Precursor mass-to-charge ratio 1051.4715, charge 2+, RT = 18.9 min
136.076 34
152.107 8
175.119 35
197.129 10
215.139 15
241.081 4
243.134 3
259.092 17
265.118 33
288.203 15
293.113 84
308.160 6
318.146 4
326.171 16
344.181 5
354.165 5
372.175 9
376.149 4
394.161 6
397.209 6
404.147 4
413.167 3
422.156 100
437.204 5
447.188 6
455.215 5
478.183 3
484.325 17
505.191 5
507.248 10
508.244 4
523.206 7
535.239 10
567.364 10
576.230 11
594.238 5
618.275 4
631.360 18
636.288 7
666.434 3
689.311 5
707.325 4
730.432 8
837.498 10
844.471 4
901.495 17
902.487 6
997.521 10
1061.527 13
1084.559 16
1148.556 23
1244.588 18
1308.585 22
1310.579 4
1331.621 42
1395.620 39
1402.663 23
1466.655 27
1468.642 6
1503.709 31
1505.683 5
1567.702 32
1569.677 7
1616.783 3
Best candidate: YEEITASC[Carbamidomethyl]SC[Carbamidomethyl]GNVM[Oxidation]K[Crotonyl]IR
P(correct): 99%
Runners-up: none
Chemical formula: C86H140N24O31S3; Monoisotopic mass: 2100.9278 Da; Matched intensity: 88%; Bond coverage: 15 of 16; Source protein: Large ribosomal subunit protein bL31 (rpmE, P0A7N0); Location: 9-25; Precursor neutral mass: 2100.928 Da; Order not fixed by the main ion series: Y1-E2
Peaks accounted for:
175.119  y1
288.203  y2
484.325  y3
631.360  y4
730.432  y5
844.471  y6
901.495  y7
1061.527  y8
1148.556  y9
1308.585  y10
1395.620  y11
1466.655  y12
1567.702  y13
293.113  b2
422.156  b3
535.239  b4
636.288  b5
707.325  b6
567.364  y4-CH4SO
666.434  y5-CH4SO
837.498  y7-CH4SO
997.521  y8-CH4SO
1084.559  y9-CH4SO
1244.588  y10-CH4SO
1331.621  y11-CH4SO
1402.663  y12-CH4SO
1503.709  y13-CH4SO
1616.783  y14-CH4SO
404.147  b3-H2O
618.275  b5-H2O
689.311  b6-H2O
265.118  a2
394.161  a3
507.248  a4
197.129  IT-H2O internal
215.139  IT internal
241.081  EE-H2O internal
243.134  EI internal
259.092  EE internal
326.171  EIT-H2O internal
344.181  EIT internal
354.165  EEI-H2O internal
372.175  EEI internal
136.076  Imm-Y

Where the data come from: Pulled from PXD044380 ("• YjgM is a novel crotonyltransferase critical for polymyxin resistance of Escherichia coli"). The sample material stems from Escherichia coli. The sample: material: whole-cell protein; genotype: wild type; extract: crotonyl-lysine peptide enrichment. Proteins were proteolysed with trypsin. For these measurements the instrument was Q Exactive and fragmentation was done by HCD.